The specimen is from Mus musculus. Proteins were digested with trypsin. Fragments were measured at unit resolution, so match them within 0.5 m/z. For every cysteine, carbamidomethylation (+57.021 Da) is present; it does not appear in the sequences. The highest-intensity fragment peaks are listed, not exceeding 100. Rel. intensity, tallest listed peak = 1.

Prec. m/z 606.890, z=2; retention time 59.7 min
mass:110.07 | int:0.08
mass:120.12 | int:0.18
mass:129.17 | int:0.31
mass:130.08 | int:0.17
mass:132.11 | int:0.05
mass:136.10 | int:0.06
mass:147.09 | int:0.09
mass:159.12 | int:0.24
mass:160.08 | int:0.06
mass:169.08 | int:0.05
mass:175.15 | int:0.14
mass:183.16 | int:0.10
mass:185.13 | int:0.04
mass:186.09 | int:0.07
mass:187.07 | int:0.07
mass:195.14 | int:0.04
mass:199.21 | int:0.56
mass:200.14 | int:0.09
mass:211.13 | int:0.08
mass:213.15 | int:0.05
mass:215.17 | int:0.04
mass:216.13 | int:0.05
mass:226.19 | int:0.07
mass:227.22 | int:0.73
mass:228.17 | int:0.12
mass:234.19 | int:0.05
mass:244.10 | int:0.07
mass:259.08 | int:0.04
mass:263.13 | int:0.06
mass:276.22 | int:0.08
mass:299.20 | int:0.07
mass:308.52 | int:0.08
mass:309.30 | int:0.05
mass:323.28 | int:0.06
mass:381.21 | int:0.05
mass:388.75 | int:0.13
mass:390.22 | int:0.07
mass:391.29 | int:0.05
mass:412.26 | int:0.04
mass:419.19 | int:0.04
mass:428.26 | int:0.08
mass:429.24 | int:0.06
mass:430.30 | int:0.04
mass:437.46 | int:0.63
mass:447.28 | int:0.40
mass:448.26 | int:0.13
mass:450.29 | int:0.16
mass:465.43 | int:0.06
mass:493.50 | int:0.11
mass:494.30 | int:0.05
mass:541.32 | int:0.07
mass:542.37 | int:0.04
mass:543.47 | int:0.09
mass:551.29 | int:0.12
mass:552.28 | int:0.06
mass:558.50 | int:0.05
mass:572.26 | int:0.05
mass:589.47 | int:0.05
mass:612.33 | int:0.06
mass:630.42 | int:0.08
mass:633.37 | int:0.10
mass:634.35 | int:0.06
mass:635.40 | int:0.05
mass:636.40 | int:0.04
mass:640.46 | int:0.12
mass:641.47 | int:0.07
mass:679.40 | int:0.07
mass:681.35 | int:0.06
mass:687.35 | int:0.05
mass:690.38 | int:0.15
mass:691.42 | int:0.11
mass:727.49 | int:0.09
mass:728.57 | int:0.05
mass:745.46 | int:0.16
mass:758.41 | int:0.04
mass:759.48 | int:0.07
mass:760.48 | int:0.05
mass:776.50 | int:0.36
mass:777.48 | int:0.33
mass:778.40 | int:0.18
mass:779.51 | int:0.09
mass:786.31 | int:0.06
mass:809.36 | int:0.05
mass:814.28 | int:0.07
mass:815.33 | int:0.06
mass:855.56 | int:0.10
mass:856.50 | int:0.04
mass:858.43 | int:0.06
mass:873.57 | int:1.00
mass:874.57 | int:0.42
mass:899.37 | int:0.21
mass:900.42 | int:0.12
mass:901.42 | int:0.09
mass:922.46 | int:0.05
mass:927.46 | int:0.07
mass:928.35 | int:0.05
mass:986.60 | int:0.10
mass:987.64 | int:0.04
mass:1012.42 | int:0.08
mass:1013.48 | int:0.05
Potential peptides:
- ILIPPKGLFSK: 99%
Mods: none
Chemical formula: C60H101N13O13
Theoretical neutral mass: 1211.7642 Da
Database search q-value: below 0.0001
Order taken from the database: G7-L8
Interpreted peaks: immonium F (120.12), y1-H2O (129.17), y1 (147.09), a2 (199.21), y2-H2O (216.13), b2 (227.22), y2 (234.19), y5²⁺ (276.22), y3 (381.21), y7²⁺ (388.75), y8²⁺ or b4 (437.46), y5 (551.29), y6 (679.40), y7-H2O (758.41), y7-NH3 (759.48), y7 (776.50), y8-H2O (855.56), y8 (873.57), y8+i (874.57), y9 (986.60), y9+i (987.64)